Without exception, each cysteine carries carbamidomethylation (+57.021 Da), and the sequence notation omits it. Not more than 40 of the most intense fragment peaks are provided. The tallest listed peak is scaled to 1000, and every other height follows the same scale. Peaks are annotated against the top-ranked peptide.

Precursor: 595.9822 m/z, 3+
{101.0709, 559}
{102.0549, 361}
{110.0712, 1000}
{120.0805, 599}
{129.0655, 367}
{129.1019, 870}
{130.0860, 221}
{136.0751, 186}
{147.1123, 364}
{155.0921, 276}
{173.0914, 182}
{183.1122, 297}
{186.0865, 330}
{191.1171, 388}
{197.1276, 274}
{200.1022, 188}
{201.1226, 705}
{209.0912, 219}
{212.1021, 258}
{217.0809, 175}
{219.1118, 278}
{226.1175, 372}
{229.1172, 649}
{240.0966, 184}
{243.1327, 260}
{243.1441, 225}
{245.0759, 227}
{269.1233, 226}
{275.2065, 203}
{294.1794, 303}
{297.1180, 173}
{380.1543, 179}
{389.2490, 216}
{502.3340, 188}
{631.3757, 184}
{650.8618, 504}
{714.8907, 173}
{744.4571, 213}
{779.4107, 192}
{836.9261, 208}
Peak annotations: 147.11 y1, 275.21 y2, 389.25 y3, 502.33 y4, 631.38 y5, 744.46 y6, 650.86 y13^2, 714.89 y14^2, 779.41 y15^2, 836.93 y16^2, 229.12 b2, 129.10 y1-18, 130.09 y1-17, 201.12 a2, 186.09 int. GGA, 101.07 immonium Q, 102.05 immonium E
First choice: LDEQGGATAAQIEINKK - 0.40 or LDEQGGATAAQIELNKK - 0.40 or LDEAGGATQAQIELNKK - 0.15
Neutral mass: 1784.925 Da

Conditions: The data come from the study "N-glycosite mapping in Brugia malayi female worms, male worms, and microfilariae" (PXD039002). The origin of the sample is Brugia malayi. Proteolytic enzyme: trypsin. Measurements were performed with Q Exactive as the instrument.